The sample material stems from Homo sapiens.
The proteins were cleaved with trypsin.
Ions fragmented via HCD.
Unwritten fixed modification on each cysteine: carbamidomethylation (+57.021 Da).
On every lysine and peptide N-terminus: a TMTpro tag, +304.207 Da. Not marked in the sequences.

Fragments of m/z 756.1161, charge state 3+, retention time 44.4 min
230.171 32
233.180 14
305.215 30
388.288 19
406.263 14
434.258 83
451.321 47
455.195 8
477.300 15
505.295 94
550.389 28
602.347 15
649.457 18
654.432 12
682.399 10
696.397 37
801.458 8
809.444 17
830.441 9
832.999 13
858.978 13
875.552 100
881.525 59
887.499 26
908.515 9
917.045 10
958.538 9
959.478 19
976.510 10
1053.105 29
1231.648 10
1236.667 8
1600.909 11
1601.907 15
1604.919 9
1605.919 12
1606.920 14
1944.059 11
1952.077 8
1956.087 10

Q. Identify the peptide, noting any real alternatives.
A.
1. EAPPMEKPEVVK | 99%

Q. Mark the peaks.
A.
| m/z | ion |
|---|---|
| 305.215 | tag ion |
| 406.263 | a1 |
| 434.258 | b1 |
| 451.321 | y1 |
| 455.195 | PPME internal |
| 477.300 | a2 |
| 505.295 | b2 |
| 550.389 | y2 |
| 602.347 | b3 |
| 649.457 | y3 |
| 654.432 | y6++ |
| 696.397 | b7++ |
| 809.444 | b9++ |
| 830.441 | b5 |
| 832.999 | y9++ |
| 858.978 | b10++ |
| 875.552 | y5 |
| 881.525 | y10++ |
| 887.499 | PPMEK internal |
| 908.515 | b11++ |
| 917.045 | y11++ |
| 959.478 | b6 |